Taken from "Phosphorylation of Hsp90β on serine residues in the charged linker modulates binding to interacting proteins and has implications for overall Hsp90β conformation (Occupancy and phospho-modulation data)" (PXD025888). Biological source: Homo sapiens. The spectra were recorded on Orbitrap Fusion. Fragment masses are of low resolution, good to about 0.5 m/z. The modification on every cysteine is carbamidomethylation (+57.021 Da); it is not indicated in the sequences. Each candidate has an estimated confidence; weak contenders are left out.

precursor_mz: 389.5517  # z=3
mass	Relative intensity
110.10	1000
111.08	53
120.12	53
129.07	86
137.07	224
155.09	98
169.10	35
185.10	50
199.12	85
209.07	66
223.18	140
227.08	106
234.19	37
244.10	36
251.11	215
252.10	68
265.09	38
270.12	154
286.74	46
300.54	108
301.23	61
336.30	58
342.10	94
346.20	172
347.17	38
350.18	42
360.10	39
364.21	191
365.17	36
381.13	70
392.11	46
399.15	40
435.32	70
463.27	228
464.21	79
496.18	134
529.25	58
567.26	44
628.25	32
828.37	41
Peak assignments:
y(1) +K(+8.01) 155.09
y(2) +D 270.12
y(3) +E 399.15
y(4) +P 496.18
y(5) +A 567.26
b(2) +HL 251.11
b(3) +L 364.21
b(4) +V 463.27
y(1)-H2O 137.07
y(3)-H2O 381.13
b(3)-H2O 346.20
a(4) 435.32
a(2) or b(4)-H2O++ 223.18
imm(H) 110.10
b(3) iso1 365.17
b(4) iso1 464.21
Sequence: HLLVHAPEDK(+8.01)
ID confidence: 99%
Modifications: a heavy SILAC label on K10; Elemental formula: C46[13C]6H83N13[15N]2O15; Error: -0.2 ppm; Observed mass: 1165.633 Da